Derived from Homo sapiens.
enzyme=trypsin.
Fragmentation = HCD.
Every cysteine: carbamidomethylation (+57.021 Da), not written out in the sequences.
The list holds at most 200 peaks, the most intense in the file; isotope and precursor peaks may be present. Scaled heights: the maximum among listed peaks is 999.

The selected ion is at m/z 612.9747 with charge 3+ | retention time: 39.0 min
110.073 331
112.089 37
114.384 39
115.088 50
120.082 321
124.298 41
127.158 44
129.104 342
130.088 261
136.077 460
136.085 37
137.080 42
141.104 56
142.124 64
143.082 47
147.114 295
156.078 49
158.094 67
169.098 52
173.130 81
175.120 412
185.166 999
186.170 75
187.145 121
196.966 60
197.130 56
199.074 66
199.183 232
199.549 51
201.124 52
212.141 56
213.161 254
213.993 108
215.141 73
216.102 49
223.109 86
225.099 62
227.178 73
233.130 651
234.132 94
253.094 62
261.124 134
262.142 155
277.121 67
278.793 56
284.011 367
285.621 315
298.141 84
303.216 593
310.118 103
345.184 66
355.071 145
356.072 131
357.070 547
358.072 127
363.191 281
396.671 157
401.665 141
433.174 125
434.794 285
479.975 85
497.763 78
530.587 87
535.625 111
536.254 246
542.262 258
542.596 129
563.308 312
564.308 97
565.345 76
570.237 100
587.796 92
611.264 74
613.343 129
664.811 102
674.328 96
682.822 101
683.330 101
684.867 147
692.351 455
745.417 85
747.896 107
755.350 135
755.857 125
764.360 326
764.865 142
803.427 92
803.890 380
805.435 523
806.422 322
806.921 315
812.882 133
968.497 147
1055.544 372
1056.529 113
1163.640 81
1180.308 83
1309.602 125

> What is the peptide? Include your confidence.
{"LVPYGN[Deamidated]HSYLESLTDK": "99%"}

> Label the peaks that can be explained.
* 147.114 = y1
* 262.142 = y2
* 363.191 = y3
* 563.308 = y5
* 692.351 = y6
* 805.435 = y7
* 968.497 = y8
* 682.822 = y12++
* 764.360 = y13++
* 812.882 = y14++
* 542.262 = y14+++
* 213.161 = b2
* 129.104 = y1-H2O
* 130.088 = y1-NH3
* 587.796 = y10-H2O++
* 755.350 = y13-H2O++
* 185.166 = a2
* 310.118 = internal-GN[Deamidated]H
* 433.174 = internal-PYGN[Deamidated]
* 570.237 = internal-PYGN[Deamidated]H
* 110.073 = immonium H
* 136.077 = immonium Y
* 137.080 = immonium Y isotope
* 186.170 = a2 isotope
* 542.596 = y14+++ isotope
* 564.308 = y5 isotope
* 683.330 = y12++ isotope
* 755.857 = y13-H2O++ isotope
* 764.865 = y13++ isotope